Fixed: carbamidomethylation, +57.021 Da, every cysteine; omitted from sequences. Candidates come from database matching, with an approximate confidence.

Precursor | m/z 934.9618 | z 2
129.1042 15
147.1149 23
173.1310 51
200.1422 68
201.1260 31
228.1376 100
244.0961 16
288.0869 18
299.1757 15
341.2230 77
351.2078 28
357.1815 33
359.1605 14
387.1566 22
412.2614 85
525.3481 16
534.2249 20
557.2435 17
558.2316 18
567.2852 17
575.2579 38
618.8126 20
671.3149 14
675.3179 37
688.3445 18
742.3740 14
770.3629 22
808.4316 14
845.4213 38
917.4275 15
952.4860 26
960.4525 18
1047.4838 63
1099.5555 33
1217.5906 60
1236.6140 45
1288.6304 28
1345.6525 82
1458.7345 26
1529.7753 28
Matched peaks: y1 (147.11), y3 (351.21), y9 (952.49), y10 (1099.56), y11 (1236.61), y11^2+ (618.81), b3 (288.09), b4 (387.16), b5 (534.22), b7 (770.36), b8 (917.43), y1-H2O (129.10), a4 (359.16)
Top hit: GDDVFVHFSAIQSDGFK
Conf.: 99%
Modified residues: none; Chemical formula: C85H121N21O27; Monoisotopic mass: 1867.8741 Da; Precursor mass error: +18.7 ppm; Protein match: Cold-shock protein (cspC, A0A1D2KNC0); Residues: 23-39; Neutral mass: 1867.909 Da; Cleavage: one end was not made by the enzyme; Order not shown by the fragments: G1-D3, S9-D14, G15-F16

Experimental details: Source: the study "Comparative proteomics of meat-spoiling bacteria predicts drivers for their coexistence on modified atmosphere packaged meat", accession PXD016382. Sample details: material: bacterial cells; medium: meat simulation medium; time: exponential growth phase. Digestion: trypsin. Spectra were acquired by HCD fragmentation; the instrument was Q Exactive HF-X.